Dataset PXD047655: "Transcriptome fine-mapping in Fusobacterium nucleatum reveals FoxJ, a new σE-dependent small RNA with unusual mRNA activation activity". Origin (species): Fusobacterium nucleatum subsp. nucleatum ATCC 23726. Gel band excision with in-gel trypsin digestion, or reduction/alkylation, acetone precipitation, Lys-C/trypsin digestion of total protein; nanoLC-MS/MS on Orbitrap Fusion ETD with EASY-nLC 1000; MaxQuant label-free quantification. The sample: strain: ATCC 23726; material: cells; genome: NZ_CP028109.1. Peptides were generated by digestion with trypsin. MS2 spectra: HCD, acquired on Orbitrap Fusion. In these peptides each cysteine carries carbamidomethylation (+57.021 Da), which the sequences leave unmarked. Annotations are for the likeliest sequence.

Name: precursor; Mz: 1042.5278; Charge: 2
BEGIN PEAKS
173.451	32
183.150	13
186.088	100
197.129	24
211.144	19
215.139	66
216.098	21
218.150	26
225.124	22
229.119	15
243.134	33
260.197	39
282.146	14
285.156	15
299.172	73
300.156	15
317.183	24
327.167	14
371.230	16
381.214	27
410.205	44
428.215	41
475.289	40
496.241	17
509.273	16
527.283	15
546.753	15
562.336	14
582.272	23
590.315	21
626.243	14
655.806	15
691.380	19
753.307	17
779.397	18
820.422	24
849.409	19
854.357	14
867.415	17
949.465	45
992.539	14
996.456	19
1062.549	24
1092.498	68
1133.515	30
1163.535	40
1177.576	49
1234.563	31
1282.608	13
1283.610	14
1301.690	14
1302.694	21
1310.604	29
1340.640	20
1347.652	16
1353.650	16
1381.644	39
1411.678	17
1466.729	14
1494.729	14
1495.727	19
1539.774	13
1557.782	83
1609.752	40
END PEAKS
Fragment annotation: {"y2 +AK": 218.150, "y3 +Y": 381.214, "y4 +D": 496.241, "y7 +EEI": 867.415, "y8 +E": 996.456, "y9 +H": 1133.515, "y10 +T": 1234.563, "y11 +L": 1347.652, "y13 +PL": 1557.782, "y13^2": 779.397, "b2 +EI": 243.134, "b3 +G": 300.156, "b4 +Q": 428.215, "b5 +V": 527.283, "y13-H2O": 1539.774, "y14-NH3^2": 820.422, "b2-H2O": 225.124, "b3-H2O": 282.146, "b4-H2O": 410.205, "b5-H2O": 509.273, "a2": 215.139, "GQV internal": 285.156, "IGQ internal": 299.172, "PLLTH internal": 562.336, "PLLTHE internal": 691.380}
Rank 1: EIGQVPLLTHEEEIDYAK
Certainty: good
Alternatives: EIGQVPLLTHDEEIEYAK (speculative)
More than one sequence is compatible with the scan.
Modified residues: none; Molecular formula: C93H146N22O32; Calculated mass: 2083.0474 Da; Mass error: -3.0 ppm; Backbone bonds with an ion: 12 of 17; From protein: RNA polymerase sigma factor SigA (rpoD, D5RBS4); Taxon: Fusobacterium nucleatum; Neutral mass: 2083.041 Da; Order not fixed by the main ion series: E1-I2, P6-L7, E12-I14, A17-K18